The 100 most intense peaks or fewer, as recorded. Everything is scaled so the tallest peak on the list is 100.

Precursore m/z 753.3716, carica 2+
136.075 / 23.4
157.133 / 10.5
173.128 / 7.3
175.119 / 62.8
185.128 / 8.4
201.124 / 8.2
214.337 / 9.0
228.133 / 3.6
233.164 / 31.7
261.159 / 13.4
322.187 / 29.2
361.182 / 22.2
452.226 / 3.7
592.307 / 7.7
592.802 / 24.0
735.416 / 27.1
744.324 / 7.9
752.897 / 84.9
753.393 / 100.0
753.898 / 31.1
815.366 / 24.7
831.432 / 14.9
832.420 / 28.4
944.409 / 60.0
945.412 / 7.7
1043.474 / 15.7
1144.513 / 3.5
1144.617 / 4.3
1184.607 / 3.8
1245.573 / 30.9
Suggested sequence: LFTTVQ(deam)AYEYGGR
Reliability: almost certain
Mods: deamidation on Q6 | Cleavages seen: 8 of 12 | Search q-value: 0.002 | Order taken from the database: L1-F2, Y8-E9, Y10-G12
What each peak is:
mz,ion
136.075,imm Y
173.128,int TV-CO
175.119,y1
201.124,int TV
233.164,a2
261.159,b2
452.226,y4
744.324,y6
815.366,y7
944.409,y8
945.412,y8 13C
1043.474,y9
1144.513,y10
1245.573,y11

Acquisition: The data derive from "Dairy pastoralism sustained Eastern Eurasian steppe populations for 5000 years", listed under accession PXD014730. Proteins were digested with trypsin. The measurements were made on Q Exactive.